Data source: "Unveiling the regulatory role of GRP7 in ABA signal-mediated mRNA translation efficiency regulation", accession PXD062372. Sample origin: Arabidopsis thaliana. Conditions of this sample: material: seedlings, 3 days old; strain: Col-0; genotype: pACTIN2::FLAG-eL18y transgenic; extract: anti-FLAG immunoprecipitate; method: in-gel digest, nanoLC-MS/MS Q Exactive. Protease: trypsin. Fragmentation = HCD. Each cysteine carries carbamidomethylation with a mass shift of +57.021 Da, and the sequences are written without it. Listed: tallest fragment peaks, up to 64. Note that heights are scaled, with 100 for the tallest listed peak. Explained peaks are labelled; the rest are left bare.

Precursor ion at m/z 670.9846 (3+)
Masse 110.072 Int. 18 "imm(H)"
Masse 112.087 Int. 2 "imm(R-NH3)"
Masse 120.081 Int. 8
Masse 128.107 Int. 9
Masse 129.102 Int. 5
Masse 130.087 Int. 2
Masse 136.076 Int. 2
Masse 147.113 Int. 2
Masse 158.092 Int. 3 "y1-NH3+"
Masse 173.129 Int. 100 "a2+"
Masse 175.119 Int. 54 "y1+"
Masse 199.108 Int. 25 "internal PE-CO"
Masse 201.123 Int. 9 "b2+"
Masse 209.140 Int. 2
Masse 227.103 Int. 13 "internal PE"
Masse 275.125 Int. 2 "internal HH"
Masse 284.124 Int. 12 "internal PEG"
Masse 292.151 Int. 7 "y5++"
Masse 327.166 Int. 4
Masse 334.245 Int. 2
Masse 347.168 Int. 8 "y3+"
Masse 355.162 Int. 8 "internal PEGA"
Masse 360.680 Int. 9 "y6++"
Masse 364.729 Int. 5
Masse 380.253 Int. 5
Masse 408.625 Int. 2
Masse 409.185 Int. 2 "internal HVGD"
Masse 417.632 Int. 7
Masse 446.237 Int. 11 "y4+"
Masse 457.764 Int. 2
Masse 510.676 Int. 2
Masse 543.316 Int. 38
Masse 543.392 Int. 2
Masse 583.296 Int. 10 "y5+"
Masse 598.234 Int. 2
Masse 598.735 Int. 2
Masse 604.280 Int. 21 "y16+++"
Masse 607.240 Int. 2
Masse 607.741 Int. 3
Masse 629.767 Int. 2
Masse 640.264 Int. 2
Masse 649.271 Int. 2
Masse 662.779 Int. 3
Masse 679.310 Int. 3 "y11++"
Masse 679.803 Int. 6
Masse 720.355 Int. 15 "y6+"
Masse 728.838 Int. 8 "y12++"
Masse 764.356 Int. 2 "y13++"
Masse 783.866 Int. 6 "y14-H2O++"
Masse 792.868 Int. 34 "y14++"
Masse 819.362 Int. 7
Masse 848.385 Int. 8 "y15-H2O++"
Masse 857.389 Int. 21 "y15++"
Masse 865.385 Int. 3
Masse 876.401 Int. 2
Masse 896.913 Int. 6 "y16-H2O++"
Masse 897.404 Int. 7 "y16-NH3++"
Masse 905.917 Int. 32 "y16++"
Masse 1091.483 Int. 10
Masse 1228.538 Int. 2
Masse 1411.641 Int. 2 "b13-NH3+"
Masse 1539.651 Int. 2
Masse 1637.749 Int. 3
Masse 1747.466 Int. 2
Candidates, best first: {"SIPEGAVICNVEHHVGDR + a sodium ion in place of a proton (+21.982 Da) (site open)": "90%"}
From protein: Large ribosomal subunit protein uL2x (RPL8C, Q42064) | Neutral mass: 2009.932 Da